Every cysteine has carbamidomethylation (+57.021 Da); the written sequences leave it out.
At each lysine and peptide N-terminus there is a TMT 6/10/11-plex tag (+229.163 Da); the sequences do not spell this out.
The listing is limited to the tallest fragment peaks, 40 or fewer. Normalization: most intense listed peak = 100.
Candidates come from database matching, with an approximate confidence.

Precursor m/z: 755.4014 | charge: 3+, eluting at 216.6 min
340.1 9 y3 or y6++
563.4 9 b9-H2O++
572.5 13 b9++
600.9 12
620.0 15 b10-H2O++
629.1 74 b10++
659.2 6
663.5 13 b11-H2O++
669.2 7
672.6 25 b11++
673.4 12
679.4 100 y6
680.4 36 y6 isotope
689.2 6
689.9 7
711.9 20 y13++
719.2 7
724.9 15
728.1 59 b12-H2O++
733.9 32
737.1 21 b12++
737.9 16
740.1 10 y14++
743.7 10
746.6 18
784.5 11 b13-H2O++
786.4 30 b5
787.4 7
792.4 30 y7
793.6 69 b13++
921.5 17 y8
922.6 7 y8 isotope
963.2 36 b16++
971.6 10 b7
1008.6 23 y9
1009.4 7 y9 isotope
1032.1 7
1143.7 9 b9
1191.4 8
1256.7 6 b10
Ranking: {"INESIGQGDLSELPELHAL": "confident, 99%"}
Calculated mass: 2263.1899 Da | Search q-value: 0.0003 | Taxon: Rattus norvegicus | Neutral mass: 2263.182 Da | Peptide ends: one end was not made by the enzyme

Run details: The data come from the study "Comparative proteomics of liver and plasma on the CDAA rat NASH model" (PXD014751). The sample under study is from Rattus norvegicus. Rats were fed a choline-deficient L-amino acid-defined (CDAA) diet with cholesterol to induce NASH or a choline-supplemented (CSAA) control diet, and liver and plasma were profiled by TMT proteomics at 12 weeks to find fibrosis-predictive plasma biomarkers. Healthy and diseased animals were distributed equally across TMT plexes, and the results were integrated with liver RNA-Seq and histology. The protease used was trypsin. For these measurements the instrument was Orbitrap Fusion Lumos and fragmentation was done by CID. The fragment scans are low resolution (about ±0.5 m/z).